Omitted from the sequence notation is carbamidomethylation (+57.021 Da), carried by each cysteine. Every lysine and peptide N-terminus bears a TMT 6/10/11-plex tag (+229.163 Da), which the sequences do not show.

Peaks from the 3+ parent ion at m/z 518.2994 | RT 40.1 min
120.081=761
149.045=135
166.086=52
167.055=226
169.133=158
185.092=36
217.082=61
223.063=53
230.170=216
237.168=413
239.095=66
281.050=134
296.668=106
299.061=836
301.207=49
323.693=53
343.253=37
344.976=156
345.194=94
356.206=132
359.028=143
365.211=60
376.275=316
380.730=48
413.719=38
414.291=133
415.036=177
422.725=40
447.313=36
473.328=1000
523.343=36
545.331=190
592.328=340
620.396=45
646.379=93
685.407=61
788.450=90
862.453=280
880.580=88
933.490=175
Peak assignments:
y1 +K: 376.28
y2 +P: 473.33
y2(2+): 237.17
y3 +F: 620.40
b1 +A: 301.21
b2 +I: 414.29
b3 +M: 545.33
b4 +T: 646.38
b6 +TD: 862.45
b7 +A: 933.49
y5-H2O: 788.45
internal-TD: 217.08
F immonium: 120.08
cleaved tag: 230.17
Best match: AIMTTDAFPK - 0.99
Error: +1.8 ppm
Matched intensity: 53%
Backbone bonds with an ion: 8 of 9
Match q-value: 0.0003
From protein: Arginine biosynthesis bifunctional protein ArgJ (argJ, A0ABX6NF04)
Observed mass: 1551.876 Da
Stretches of unproven order: T5-D6

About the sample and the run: Origin (species): Oceanidesulfovibrio marinus. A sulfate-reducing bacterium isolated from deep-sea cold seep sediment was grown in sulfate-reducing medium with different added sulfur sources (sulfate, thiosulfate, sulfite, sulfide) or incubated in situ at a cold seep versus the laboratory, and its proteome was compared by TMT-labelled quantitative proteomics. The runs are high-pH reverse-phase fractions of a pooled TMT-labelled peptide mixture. Sample conditions: run type: fraction series; strain: CS1; material: cells. The protease here was trypsin. Setup: Q Exactive Plus, HCD.